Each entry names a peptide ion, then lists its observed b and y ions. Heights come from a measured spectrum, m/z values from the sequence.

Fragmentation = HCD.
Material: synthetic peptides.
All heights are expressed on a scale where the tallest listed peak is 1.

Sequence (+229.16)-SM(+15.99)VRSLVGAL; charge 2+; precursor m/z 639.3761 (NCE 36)
132.102 | 1.000 "y1"
203.139 | 0.638 "y2"
260.160 | 0.362 "y3"
317.202 | 0.660 "b1"
358.227 | 0.085 "y7^2"
359.229 | 0.192 "y4"
403.723 | 0.213 "b5^2"
460.265 | 0.426 "b6^2"
464.238 | 0.128 "b2"
509.799 | 0.426 "b7^2"
538.310 | 0.532 "b8^2"
563.306 | 0.170 "b3"
573.829 | 0.851 "b9^2"
715.446 | 0.255 "y7"
814.515 | 0.404 "y8"
919.523 | 0.085 "b6"
961.550 | 0.085 "y9"

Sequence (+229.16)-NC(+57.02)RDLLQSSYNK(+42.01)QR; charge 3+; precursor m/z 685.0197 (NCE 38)
175.119 | 0.690 "y1"
303.178 | 0.150 "y2"
330.676 | 0.120 "b3^2"
344.213 | 0.130 "b1"
375.698 | 0.020 "y5^2"
388.190 | 1.000 "b4^2"
444.732 | 0.190 "b5^2"
473.283 | 0.130 "y3"
501.274 | 0.230 "b6^2"
504.244 | 0.130 "b2"
565.303 | 0.370 "b7^2"
587.326 | 0.320 "y4"
608.819 | 0.180 "b8^2"
652.335 | 0.280 "b9^2"
733.867 | 0.140 "b10^2"
750.389 | 0.250 "y5"
775.372 | 0.080 "b4"
790.888 | 0.430 "b11^2"
837.421 | 0.340 "y6"
855.423 | 0.110 "y13^2"
875.941 | 0.120 "b12^2"
888.456 | 0.050 "b5"
924.453 | 0.700 "y7"
939.970 | 0.220 "b13^2"
1001.540 | 0.080 "b6"
1052.512 | 0.370 "y8"
1165.596 | 0.120 "y9"
1278.680 | 0.140 "y10"
1393.707 | 0.030 "y11"

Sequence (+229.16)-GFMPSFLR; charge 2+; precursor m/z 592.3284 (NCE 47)
175.119 | 1.000 "y1"
287.192 | 0.410 "b1"
288.203 | 0.120 "y2"
310.182 | 0.010 "y5^2"
434.260 | 0.840 "b2"
435.271 | 0.210 "y3"
522.303 | 0.030 "y4"
565.301 | 0.650 "b3"
619.356 | 0.120 "y5"
662.353 | 0.030 "b4"
749.385 | 0.180 "b5"
750.397 | 0.100 "y6"
896.454 | 0.010 "b6"
897.465 | 0.020 "y7"

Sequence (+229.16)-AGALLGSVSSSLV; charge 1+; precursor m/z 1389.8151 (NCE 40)
301.207 | 0.180 "b1"
358.229 | 0.380 "b2"
429.266 | 1.000 "b3"
542.350 | 0.560 "b4"
655.434 | 0.190 "b5"
712.456 | 0.180 "b6"
799.488 | 0.120 "b7"
898.556 | 0.020 "b8"
985.588 | 0.020 "b9"

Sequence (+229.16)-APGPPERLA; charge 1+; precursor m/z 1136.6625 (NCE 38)
203.139 | 0.020 "y2"
301.207 | 1.000 "b1"
359.240 | 0.540 "y3"
398.260 | 0.120 "b2"
455.282 | 0.620 "b3"
552.334 | 0.110 "b4"
585.336 | 0.080 "y5"
682.388 | 0.370 "y6"
739.410 | 0.080 "y7"
778.430 | 0.160 "b6"
836.462 | 0.670 "y8"
934.531 | 0.270 "b7"
1047.615 | 0.050 "b8"

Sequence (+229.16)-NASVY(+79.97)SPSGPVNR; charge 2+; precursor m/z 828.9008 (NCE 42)
175.119 | 0.610 "y1"
289.162 | 0.210 "y2"
344.213 | 1.000 "b1"
415.250 | 0.560 "b2"
485.283 | 0.290 "y4"
502.282 | 0.680 "b3"
542.305 | 0.380 "y5"
601.351 | 0.490 "b4"
629.337 | 0.060 "y6"
726.389 | 0.360 "y7"
813.421 | 0.170 "y8"
844.380 | 0.180 "b5"
931.412 | 0.170 "b6"
1028.465 | 0.010 "b7"
1056.451 | 0.070 "y9"
1115.497 | 0.030 "b8"
1155.519 | 0.070 "y10"
1172.519 | 0.070 "b9"
1242.551 | 0.090 "y11"
1313.589 | 0.070 "y12"

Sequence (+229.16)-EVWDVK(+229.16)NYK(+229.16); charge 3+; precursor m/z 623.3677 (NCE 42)
359.213 | 1.000 "b1"
376.276 | 0.450 "y1"
458.281 | 0.510 "b2"
505.824 | 0.130 "y4^2"
539.339 | 0.280 "y2"
555.358 | 0.590 "y5^2"
608.361 | 0.100 "b6^2"
612.871 | 0.140 "y6^2"
644.361 | 0.160 "b3"
653.382 | 0.410 "y3"
665.382 | 0.060 "b7^2"
705.911 | 0.160 "y7^2"
755.445 | 0.100 "y8^2"
759.387 | 0.860 "b4"
858.456 | 0.190 "b5"
1010.640 | 0.040 "y4"
1224.735 | 0.030 "y6"

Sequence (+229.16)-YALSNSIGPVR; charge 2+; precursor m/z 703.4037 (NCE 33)
175.119 | 0.900 "y1"
271.176 | 0.020 "y5^2"
274.187 | 0.020 "y2"
371.240 | 0.120 "y3"
393.234 | 1.000 "b1"
428.262 | 0.290 "y4"
464.271 | 0.740 "b2"
541.346 | 0.100 "y5"
577.355 | 0.470 "b3"
628.378 | 0.130 "y6"
664.387 | 0.200 "b4"
742.421 | 0.150 "y7"
778.430 | 0.230 "b5"
829.453 | 0.390 "y8"
865.462 | 0.510 "b6"
942.537 | 0.330 "y9"
978.546 | 0.320 "b7"
1013.574 | 0.680 "y10"
1035.567 | 0.360 "b8"
1132.620 | 0.020 "b9"
1231.688 | 0.170 "b10"

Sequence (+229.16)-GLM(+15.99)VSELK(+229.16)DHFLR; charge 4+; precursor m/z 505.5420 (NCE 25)
386.571 | 0.111 "y7^3"
400.276 | 0.444 "b2"
435.271 | 0.111 "y3"
458.596 | 0.222 "y9^3"
522.811 | 0.222 "y6^2"
547.311 | 0.444 "b3"
572.330 | 0.111 "y4"
579.353 | 0.333 "y7^2"
643.875 | 0.667 "y8^2"
646.380 | 0.222 "b4"
687.391 | 1.000 "y9^2"
724.415 | 0.111 "b9^2"
736.925 | 0.444 "y10^2"

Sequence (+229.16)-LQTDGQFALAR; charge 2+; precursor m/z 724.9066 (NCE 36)
175.119 | 0.420 "y1"
246.156 | 0.060 "y2"
343.254 | 0.380 "b1"
359.240 | 0.030 "y3"
430.277 | 0.140 "y4"
471.313 | 0.250 "b2"
572.361 | 0.090 "b3"
577.346 | 0.050 "y5"
687.387 | 0.600 "b4"
705.404 | 0.070 "y6"
744.409 | 0.090 "b5"
762.426 | 1.000 "y7"
872.468 | 0.490 "b6"
877.453 | 0.120 "y8"
978.500 | 0.200 "y9"
1019.536 | 0.200 "b7"
1090.573 | 0.310 "b8"
1106.559 | 0.330 "y10"
1203.657 | 0.110 "b9"
1274.694 | 0.140 "b10"

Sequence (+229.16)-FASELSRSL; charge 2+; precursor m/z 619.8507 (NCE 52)
132.102 | 0.270 "y1"
219.134 | 0.290 "y2"
375.235 | 0.200 "y3"
377.239 | 0.930 "b1"
448.276 | 0.840 "b2"
462.267 | 0.280 "y4"
535.308 | 0.900 "b3"
575.351 | 0.130 "y5"
664.350 | 1.000 "b4"
704.394 | 0.030 "y6"
777.434 | 0.120 "b5"
791.426 | 0.040 "y7"
862.463 | 0.040 "y8"

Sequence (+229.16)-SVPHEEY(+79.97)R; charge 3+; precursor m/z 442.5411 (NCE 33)
175.119 | 0.190 "y1"
317.202 | 0.100 "b1"
325.695 | 0.170 "b4^2"
390.216 | 0.070 "b5^2"
407.150 | 0.080 "y5^2"
416.271 | 1.000 "b2"
418.149 | 0.150 "y2"
454.737 | 0.040 "b6^2"
455.676 | 0.130 "y6^2"
513.323 | 0.080 "b3"
547.191 | 0.210 "y3"
576.252 | 0.020 "b7^2"
650.382 | 0.020 "b4"
676.234 | 0.260 "y4"
813.293 | 0.120 "y5"
910.345 | 0.030 "y6"

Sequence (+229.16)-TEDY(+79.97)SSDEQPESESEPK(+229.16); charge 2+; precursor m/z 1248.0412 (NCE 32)
331.218 | 0.060 "b1"
376.276 | 0.050 "y1"
460.260 | 0.100 "b2"
473.328 | 1.000 "y2"
575.287 | 0.300 "b3"
602.371 | 0.080 "y3"
689.403 | 0.170 "y4"
992.381 | 0.020 "b6"
1034.520 | 0.030 "y7"
1107.408 | 0.270 "b7"
1131.573 | 0.420 "y8"
1236.451 | 0.140 "b8"
1259.632 | 0.090 "y9"
1364.509 | 0.310 "b9"
1388.674 | 0.120 "y10"
1503.701 | 0.020 "y11"
1806.679 | 0.020 "b13"
1920.795 | 0.030 "y14"

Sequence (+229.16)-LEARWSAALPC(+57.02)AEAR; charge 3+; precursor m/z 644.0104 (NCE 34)
175.119 | 0.460 "y1"
246.156 | 1.000 "y2"
343.254 | 0.130 "b1"
350.221 | 0.350 "b4^2"
352.163 | 0.270 "y6^2"
375.199 | 0.020 "y3"
408.705 | 0.030 "y7^2"
443.261 | 0.020 "b5^2"
446.236 | 0.080 "y4"
472.297 | 0.340 "b2"
486.777 | 0.060 "b6^2"
522.295 | 0.100 "b7^2"
543.334 | 0.060 "b3"
557.814 | 0.410 "b8^2"
606.266 | 0.100 "y5"
614.356 | 0.810 "b9^2"
662.882 | 0.050 "b10^2"
694.349 | 0.020 "y12^2"
703.319 | 0.790 "y6"
729.867 | 0.560 "y13^2"
742.898 | 0.240 "b11^2"
778.416 | 0.200 "b12^2"
794.388 | 0.050 "y14^2"
816.403 | 0.110 "y7"
842.938 | 0.540 "b13^2"
878.456 | 0.110 "b14^2"
887.440 | 0.660 "y8"
958.477 | 0.070 "y9"
1045.510 | 0.070 "y10"
1114.621 | 0.050 "b8"
1227.705 | 0.080 "b9"
1231.589 | 0.060 "y11"